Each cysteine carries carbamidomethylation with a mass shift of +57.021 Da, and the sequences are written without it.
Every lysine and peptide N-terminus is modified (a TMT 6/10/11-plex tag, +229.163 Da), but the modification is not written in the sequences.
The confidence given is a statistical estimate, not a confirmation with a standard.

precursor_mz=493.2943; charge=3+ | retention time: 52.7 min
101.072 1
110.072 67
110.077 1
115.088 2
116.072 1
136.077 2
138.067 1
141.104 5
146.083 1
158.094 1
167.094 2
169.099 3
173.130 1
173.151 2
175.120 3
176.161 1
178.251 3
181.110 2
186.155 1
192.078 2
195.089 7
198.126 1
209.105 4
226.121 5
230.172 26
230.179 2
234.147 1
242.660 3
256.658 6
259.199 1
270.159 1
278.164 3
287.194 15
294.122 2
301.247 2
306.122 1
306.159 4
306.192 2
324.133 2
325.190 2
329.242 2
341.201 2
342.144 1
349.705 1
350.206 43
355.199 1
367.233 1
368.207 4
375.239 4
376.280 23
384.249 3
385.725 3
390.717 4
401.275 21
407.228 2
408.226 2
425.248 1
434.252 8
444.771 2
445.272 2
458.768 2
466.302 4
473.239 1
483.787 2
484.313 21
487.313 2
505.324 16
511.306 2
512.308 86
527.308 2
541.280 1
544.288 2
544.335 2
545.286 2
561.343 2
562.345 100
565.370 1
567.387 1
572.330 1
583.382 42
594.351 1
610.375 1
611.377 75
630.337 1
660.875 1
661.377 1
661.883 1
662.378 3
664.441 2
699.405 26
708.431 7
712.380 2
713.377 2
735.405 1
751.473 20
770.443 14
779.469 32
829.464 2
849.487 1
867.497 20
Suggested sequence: GPQVPAHGEK
Reliability: very high
Not ruled out: -
Chemical formula: C60[13C]8H110N16[15N]2O18 | Calculated monoisotopic mass: 1476.8455 Da | Mass error: +10.6 ppm | Species: Desulfitobacterium hafniense | Precursor neutral mass: 1476.861 Da
Interpreted peaks:
- 562.345: y3
- 512.308: b3
- 611.377: b4
- 110.072: Imm-H
- 350.206: y4++
- 583.382: a4
- 779.469: b6
- 230.172: cleaved tag
- 699.405: y4
- 376.280: y1
- 484.313: a3
- 867.497: y6
- 751.473: a6
- 505.324: y2
- 287.194: b1
- 770.443: y5
- 434.252: y6++
- 195.089: int(HG)
- 708.431: b5
- 226.121: int(PQ)
- 141.104: int(PA-CO)
- 209.105: int(AH)
- 306.159: int(PAH)
- 385.725: y5++
- 384.249: b2
- 169.099: int(PA)
- 458.768: b7++
- 341.201: y4-H2O++
- 544.335: y3-H2O
- 325.190: int(PQV)
- 487.313: y2-H2O
- 181.110: int(AH-CO)
- 324.133: int(HGE)
- 483.787: y7++
- 167.094: int(HG-CO)
- 306.122: int(HGE-H2O)
- 594.351: b4-NH3
- 425.248: y6-H2O++
- 259.199: a1
- 198.126: int(PQ-CO)
- 101.072: Imm-Q
- 849.487: y6-H2O

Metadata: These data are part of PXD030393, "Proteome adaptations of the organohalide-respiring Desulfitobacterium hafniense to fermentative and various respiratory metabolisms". The sample material stems from Desulfitobacterium hafniense DCB-2. Sample conditions: strain: DCB-2; material: cells; extract: OFF-Gel peptide fraction; fraction: 09. Digestion of the proteins employed trypsin. Acquisition details: instrument Orbitrap Fusion Lumos, fragmentation HCD.